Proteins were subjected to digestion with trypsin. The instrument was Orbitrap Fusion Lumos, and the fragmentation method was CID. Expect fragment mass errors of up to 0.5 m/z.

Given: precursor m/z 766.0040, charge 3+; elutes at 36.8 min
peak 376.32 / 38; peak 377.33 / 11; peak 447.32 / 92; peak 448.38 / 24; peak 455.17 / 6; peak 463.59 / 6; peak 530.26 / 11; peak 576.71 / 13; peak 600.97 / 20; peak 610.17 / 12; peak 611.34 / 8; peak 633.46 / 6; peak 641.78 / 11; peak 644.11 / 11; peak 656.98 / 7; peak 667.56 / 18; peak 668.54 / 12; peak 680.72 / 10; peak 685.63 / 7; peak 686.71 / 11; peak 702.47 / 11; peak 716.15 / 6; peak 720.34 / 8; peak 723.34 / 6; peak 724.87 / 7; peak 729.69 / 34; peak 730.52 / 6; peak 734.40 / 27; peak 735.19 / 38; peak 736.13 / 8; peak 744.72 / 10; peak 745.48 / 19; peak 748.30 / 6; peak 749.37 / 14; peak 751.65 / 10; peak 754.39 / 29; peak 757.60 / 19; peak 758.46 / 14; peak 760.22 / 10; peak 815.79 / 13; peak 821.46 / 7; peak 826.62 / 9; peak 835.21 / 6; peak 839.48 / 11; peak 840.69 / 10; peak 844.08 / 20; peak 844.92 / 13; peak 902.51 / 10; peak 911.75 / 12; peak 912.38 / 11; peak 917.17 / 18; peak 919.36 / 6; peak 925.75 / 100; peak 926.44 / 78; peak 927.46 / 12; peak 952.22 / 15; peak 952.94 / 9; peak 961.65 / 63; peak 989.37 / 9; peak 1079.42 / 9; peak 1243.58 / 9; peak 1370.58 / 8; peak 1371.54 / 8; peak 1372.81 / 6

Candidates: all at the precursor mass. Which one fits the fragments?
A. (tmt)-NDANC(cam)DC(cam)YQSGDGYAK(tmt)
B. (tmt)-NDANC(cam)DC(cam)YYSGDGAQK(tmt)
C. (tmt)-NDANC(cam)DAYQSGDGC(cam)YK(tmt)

A, that is, (tmt)-NDANC(cam)DC(cam)YQSGDGYAK(tmt). Count the b and y ions that match: 13 for A, 6 for B and 5 for C.

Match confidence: confident
Fragment ions: 376.32 [y1+], 377.33 [y1+ 13C], 447.32 [y2+], 448.38 [y2+ 13C], 530.26 [b3+], 610.17 [y3+], 667.56 [y4+], 685.63 [b9++], 720.34 [b10-H2O++], 729.69 [b10++], 760.22 [precursor-H2O+++], 815.79 [b12++], 821.46 [y6-H2O+], 839.48 [y6+], 844.08 [b13++], 925.75 [b14++], 926.44 [y7+], 927.46 [y7+ 13C], 1079.42 [b7+], 1370.58 [b9+], 1371.54 [b9+ 13C]